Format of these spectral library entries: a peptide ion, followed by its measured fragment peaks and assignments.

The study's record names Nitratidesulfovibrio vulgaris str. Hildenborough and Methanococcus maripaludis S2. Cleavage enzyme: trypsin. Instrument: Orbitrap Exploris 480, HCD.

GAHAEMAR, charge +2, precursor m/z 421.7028
(101.072, 57) (a2)
(101.108, 67)
(102.056, 37) (imm E)
(110.072, 371) (imm H)
(112.088, 32) (imm R-NH3)
(129.067, 39) (b2)
(129.090, 41)
(129.103, 896)
(130.087, 31)
(136.076, 266)
(147.113, 45)
(157.110, 23) (y1-H2O)
(158.094, 27) (y1-NH3)
(159.113, 41)
(175.119, 92) (y1)
(183.113, 27)
(197.166, 96)
(201.088, 21)
(201.124, 44)
(209.105, 48)
(213.125, 29)
(214.191, 33)
(224.176, 46)
(225.162, 48)
(229.132, 22) (y2-NH3)
(242.188, 47)
(248.116, 78) (b3-H2O)
(266.126, 123) (b3)
(292.131, 39)
(293.114, 48)
(343.211, 46)
(348.214, 23)
(348.709, 82)
(353.223, 35)
(357.220, 223)
(357.673, 402) (y6^2+)
(377.199, 63) (y3)
(383.243, 30)
(385.227, 23)
(393.189, 39) (y7^2+)
(400.267, 114)
(403.198, 83)
(404.184, 134)
(404.246, 27)
(412.756, 232)
(425.245, 24)
(454.241, 33)
(471.306, 261)
(472.241, 125)
(472.325, 28)
(506.241, 170) (y4)
(577.278, 527) (y5)
(582.336, 56)
(583.324, 35)
(585.343, 147)
(586.337, 54)
(600.348, 1000)
(696.404, 54)
(713.433, 834)
(715.437, 55)
(723.414, 66)
(725.382, 23)
(729.390, 35)
(746.356, 29)
Certainty: very high, 99%

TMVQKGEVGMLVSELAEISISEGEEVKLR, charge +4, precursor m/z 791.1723
(104.053, 271) (imm M)
(120.081, 128)
(129.103, 143) (int(VG-CO))
(157.097, 212) (int(VG))
(175.120, 92) (y1)
(185.164, 112)
(201.087, 87) (int(AE))
(205.101, 338) (a2)
(215.140, 83)
(217.082, 158) (int(SE))
(233.096, 285) (b2)
(314.172, 206) (b6-H2O^2+)
(330.167, 197) (int(SEL))
(332.163, 86) (b3)
(383.191, 112)
(401.204, 167) (int(SELA))
(416.299, 123) (y3)
(465.737, 94) (b9^2+)
(493.260, 103)
(496.279, 83)
(512.240, 92)
(523.777, 112) (y9^2+)
(530.245, 223)
(531.259, 331) (b10^2+)
(573.806, 99)
(587.803, 244) (b11^2+)
(602.297, 120)
(623.839, 311) (y11^2+)
(625.323, 100)
(629.320, 103)
(671.847, 83) (b13-H2O^2+)
(680.382, 235) (y12^2+)
(712.351, 89)
(730.360, 129)
(736.379, 95) (b14-H2O^2+)
(744.900, 309) (y13^2+)
(774.378, 144) (b7)
(780.419, 614) (y14^2+)
(829.424, 135)
(830.474, 341) (y7)
(836.962, 458) (y15^2+)
(843.445, 83)
(873.450, 153) (b8)
(901.486, 227) (y16^2+)
(930.474, 366) (b9)
(935.987, 86) (y17-H2O^2+)
(942.512, 124)
(945.000, 1000) (y17^2+)
(959.522, 226) (y8)
(960.512, 133)
(977.532, 113)
(985.505, 88)
(986.544, 80)
(987.064, 110)
(994.535, 468) (y18^2+)
(1043.537, 81)
(1046.551, 772) (y9)
(1051.081, 111) (y19^2+)
(1061.514, 605) (b10)
(1159.637, 283) (y10)
(1174.596, 303) (b11)
(1246.667, 739) (y11)
(1359.746, 230) (y12)
(1488.787, 119) (y13)
Certainty: very high, 99%

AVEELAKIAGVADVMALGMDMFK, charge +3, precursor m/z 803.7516
(104.053, 142) (imm M)
(129.103, 166) (y1-H2O)
(130.087, 42) (y1-NH3)
(143.118, 273) (a2)
(147.114, 108) (y1)
(171.114, 229) (b2)
(175.091, 40) (int(MA-CO))
(187.109, 59)
(203.086, 58) (int(MA))
(259.093, 70) (int(EE))
(286.141, 79) (int(VAD))
(294.183, 183) (y2)
(300.156, 92) (b3)
(304.098, 79) (int(GMD))
(343.163, 141) (int(GVAD))
(372.179, 42) (int(EEL))
(414.196, 68)
(417.183, 88) (int(ADVM))
(425.223, 160) (y3)
(429.200, 145) (b4)
(443.214, 43) (int(EELA))
(469.317, 75)
(488.218, 61)
(491.785, 51) (b10^2+)
(514.287, 40) (a5)
(527.297, 38)
(540.251, 146) (y4)
(540.353, 76)
(541.324, 154) (b11^2+)
(542.284, 160) (b5)
(549.300, 70)
(576.838, 60) (b12^2+)
(613.323, 198) (b6)
(619.257, 47)
(634.351, 353) (b13^2+)
(653.433, 35)
(655.380, 142)
(669.886, 41)
(671.289, 146) (y5)
(683.885, 107) (b14^2+)
(684.389, 118) (b14^2+ M+1)
(726.418, 203)
(728.313, 1000) (y6)
(741.413, 57) (b7)
(754.450, 45)
(812.453, 42)
(825.487, 44)
(839.503, 111)
(841.398, 541) (y7)
(854.501, 177) (b8)
(911.526, 52)
(912.435, 649) (y8)
(925.539, 232) (b9)
(968.545, 111)
(982.562, 263) (b10)
(1043.477, 554) (y9)
(1081.629, 150) (b11)
(1097.593, 110)
(1142.547, 86) (y10)
(1152.669, 48) (b12)
(1257.568, 101) (y11)
(1267.696, 536) (b13)
(1328.619, 87) (y12)
(1366.764, 90) (b14)
Certainty: very high, 99%

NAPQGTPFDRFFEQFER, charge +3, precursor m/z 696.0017
(101.072, 17) (imm Q)
(105.656, 16)
(105.666, 30)
(105.722, 29)
(113.071, 39)
(115.051, 13)
(115.087, 72)
(120.082, 20) (imm F)
(129.103, 21)
(141.066, 85)
(158.093, 310) (a2)
(175.120, 74) (y1)
(186.088, 125) (b2)
(198.125, 67)
(226.120, 189) (y3^2+)
(226.147, 11)
(238.121, 16)
(266.115, 12) (b3-NH3)
(283.141, 61) (b3)
(287.138, 13) (y2-NH3)
(339.168, 13)
(366.179, 25)
(384.189, 56) (int(PQGT))
(506.582, 21)
(579.294, 46) (y4)
(579.791, 132) (y8^2+)
(595.951, 38)
(605.288, 16)
(622.626, 33)
(628.302, 97) (y9-H2O^2+)
(628.633, 239)
(634.307, 757) (y15^3+)
(634.540, 16)
(634.844, 12)
(637.302, 15) (y9^2+)
(658.316, 11)
(661.313, 12)
(708.333, 23) (y5)
(710.845, 19) (y10^2+)
(743.341, 22)
(750.857, 38) (y11-NH3^2+)
(759.366, 436) (y11^2+)
(809.890, 76) (y12^2+)
(816.388, 24)
(829.394, 73) (y13-H2O^2+)
(838.401, 918) (y13^2+)
(838.753, 15)
(855.410, 25) (y6)
(884.911, 16)
(893.431, 58) (y14-H2O^2+)
(893.919, 180) (y14-NH3^2+)
(902.431, 420) (y14^2+)
(907.424, 31)
(928.944, 20)
(933.443, 16)
(941.957, 42) (y15-H2O^2+)
(942.446, 77) (y15-NH3^2+)
(950.957, 1000) (y15^2+)
(991.470, 142)
(1002.478, 21) (y7)
(1158.580, 17) (y8)
(1159.569, 12)
(1500.683, 14)
(1501.687, 16)
Certainty: very high, 99%

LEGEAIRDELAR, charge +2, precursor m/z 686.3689
(102.055, 93) (imm E)
(110.072, 407)
(120.081, 92)
(129.066, 81)
(129.103, 558)
(130.087, 85)
(136.076, 249)
(147.113, 170)
(158.093, 190) (y1-NH3)
(173.129, 188)
(175.120, 667) (y1)
(186.088, 212)
(201.124, 91)
(215.140, 285) (a2)
(240.099, 112)
(243.135, 215) (b2)
(257.126, 100)
(260.198, 141)
(272.173, 92)
(304.164, 89)
(338.184, 85)
(359.242, 204) (y3)
(434.221, 111) (b8-NH3^2+)
(472.273, 343) (y8^2+)
(488.285, 454) (y4)
(556.789, 93) (y10-NH3^2+)
(565.304, 1000) (y10^2+)
(567.971, 242)
(568.306, 138)
(603.310, 256) (y5)
(619.683, 127)
(620.018, 90)
(629.832, 96)
(665.349, 97)
(668.387, 121)
(668.849, 232)
(669.367, 177)
(670.395, 100)
(677.363, 253) (precursor-H2O^2+)
(677.858, 400) (precursor-NH3^2+)
(678.351, 165)
(728.385, 185)
(739.417, 94)
(742.387, 158) (y6-NH3)
(743.392, 869)
(769.419, 100) (b7)
(842.466, 148)
(855.472, 130) (y7-NH3)
(860.483, 81)
(877.958, 147)
(884.451, 443) (b8)
(926.511, 185) (y8-NH3)
(971.506, 210)
(1013.495, 314) (b9)
(1058.535, 125)
(1112.575, 415) (y10-NH3)
(1115.559, 332)
(1126.577, 92) (b10)
(1169.615, 114) (a11)
(1170.661, 90)
(1186.595, 143)
(1197.619, 323) (b11)
(1215.629, 110)
(1241.600, 102)
Certainty: very high, 99%